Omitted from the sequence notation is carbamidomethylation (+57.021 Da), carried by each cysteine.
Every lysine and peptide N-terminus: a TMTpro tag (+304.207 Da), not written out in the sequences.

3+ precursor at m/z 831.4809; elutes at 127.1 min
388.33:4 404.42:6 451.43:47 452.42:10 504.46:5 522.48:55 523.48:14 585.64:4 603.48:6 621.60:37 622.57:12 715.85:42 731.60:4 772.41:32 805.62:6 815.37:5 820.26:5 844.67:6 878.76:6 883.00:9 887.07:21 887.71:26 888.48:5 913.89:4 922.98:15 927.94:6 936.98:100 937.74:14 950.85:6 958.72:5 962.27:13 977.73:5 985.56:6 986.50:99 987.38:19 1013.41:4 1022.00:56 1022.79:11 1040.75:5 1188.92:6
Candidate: VQAQLNTEQLLDDVVAK
Est. probability: 99%
Precursor error: +2.6 ppm
Explained intensity: 74%
Bond coverage: 10 of 16
Protein match: UAP56-interacting factor (FYTTD1, Q96QD9)
Ion assignments:
mz,ion
404.42,b1
451.43,y1
452.42,y1 M+1
522.48,y2
523.48,y2 M+1
621.60,y3
622.57,y3 M+1
715.85,b10^2+
731.60,b4
772.41,b11^2+
844.67,b5
887.07,b13^2+
936.98,b14^2+
958.72,b6
986.50,b15^2+
1022.00,b16^2+

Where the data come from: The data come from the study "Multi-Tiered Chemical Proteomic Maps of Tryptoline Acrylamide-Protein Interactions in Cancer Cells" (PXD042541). organism=Homo sapiens. Recorded for this sample: strain: Ramos; material: cells. Digestion of the proteins employed trypsin. These are CID spectra. Low-resolution MS/MS; allow 0.5 m/z on fragment masses.